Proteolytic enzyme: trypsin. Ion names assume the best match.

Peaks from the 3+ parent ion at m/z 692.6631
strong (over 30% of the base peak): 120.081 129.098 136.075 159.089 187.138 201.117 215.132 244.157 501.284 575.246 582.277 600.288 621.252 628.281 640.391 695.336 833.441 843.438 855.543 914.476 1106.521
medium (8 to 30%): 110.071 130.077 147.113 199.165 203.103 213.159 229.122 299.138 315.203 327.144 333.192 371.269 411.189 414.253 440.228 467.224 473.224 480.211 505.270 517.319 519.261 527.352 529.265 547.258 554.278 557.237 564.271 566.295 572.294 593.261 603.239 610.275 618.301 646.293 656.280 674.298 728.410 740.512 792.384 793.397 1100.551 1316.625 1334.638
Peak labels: [(147.113, "y1"), (333.192, "y2"), (501.284, "y4"), (728.410, "y6"), (843.438, "y7"), (914.476, "y8"), (1100.551, "y9"), (473.224, "b4")]
Possible sequences:
#1 TLEEIDQM(ox)WADNIPAWK [very likely, 90%]
Modified residues: oxidation on M8
Monoisotopic mass: 2074.9670 Da
Error: +0.2 ppm
Share of listed intensity explained: 12%
Bonds covered: 8 of 16
Precursor neutral mass: 2074.967 Da
Another precursor seems to contribute: DLTHVEPPTDIDVILVAPK [z=3] - y3 315.203, b4 467.224, y5 527.352, b5 566.295, b6 695.336, b7 792.384